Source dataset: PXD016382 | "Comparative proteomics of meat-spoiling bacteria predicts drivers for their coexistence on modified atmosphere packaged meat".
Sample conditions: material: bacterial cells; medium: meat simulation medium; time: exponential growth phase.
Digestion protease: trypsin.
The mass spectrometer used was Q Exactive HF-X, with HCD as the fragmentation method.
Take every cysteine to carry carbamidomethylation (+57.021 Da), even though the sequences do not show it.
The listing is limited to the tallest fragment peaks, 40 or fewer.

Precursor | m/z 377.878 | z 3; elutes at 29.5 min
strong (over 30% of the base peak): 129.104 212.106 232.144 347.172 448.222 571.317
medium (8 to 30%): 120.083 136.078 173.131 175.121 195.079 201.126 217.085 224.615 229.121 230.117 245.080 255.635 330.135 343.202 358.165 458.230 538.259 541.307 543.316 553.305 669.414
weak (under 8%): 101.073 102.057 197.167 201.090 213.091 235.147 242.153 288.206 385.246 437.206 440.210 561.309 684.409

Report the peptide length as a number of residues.
10 residues long.

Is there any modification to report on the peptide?
Yes, it has deamidation on N8.

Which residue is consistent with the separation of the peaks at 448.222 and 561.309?
The step is 113.087; leucine or isoleucine (L/I) has residue mass 113.084 and matches it.

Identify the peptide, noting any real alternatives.
KAEELITN(+0.98)GR
P(correct): 99%

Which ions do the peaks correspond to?
175.121 = y1; 232.144 = y2; 347.172 = y3; 448.222 = y4; 224.615 = y4++; 561.309 = y5; 458.230 = b4; 571.317 = b5; 684.409 = b6; 553.305 = b5-H2O; 201.090 = internal-AE; 217.085 = internal-TN(+0.98); 330.135 = internal-AEE; 102.057 = Imm-E